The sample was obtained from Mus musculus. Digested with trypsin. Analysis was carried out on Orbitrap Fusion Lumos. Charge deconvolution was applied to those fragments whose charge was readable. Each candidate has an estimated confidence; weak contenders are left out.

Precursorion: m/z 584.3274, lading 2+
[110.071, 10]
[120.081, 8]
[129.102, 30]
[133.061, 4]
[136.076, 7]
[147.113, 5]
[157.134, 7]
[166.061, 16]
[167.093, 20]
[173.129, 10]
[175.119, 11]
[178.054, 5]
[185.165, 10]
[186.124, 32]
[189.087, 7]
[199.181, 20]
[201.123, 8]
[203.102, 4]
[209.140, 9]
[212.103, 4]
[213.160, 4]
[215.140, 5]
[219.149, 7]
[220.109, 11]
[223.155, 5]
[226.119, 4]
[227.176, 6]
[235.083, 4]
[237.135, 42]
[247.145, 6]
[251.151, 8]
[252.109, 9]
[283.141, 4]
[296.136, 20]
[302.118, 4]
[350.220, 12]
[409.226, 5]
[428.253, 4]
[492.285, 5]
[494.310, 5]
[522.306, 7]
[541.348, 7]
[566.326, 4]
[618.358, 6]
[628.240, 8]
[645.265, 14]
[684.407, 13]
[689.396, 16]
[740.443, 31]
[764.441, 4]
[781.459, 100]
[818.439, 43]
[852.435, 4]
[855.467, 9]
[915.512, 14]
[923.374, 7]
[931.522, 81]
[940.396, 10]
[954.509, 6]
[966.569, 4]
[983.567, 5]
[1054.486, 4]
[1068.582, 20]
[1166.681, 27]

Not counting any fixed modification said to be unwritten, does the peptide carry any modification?
None to report.

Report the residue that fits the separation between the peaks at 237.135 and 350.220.
A residue mass of 113.084, that of leucine or isoleucine (L/I), matches the observed gap of 113.085.

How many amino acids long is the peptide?
Number of residues: 11.

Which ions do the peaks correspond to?
y1 +R = 175.119 | y6 = 618.358 | y7 +A = 689.396 | y8 +E = 818.439 | y9 +L = 931.522 | y10 +H = 1068.582 | b2 +VH = 237.135 | b3 +L = 350.220 | a2 = 209.140 | Imm-H = 110.071

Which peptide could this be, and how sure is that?
VHLEASATALR, probability 99%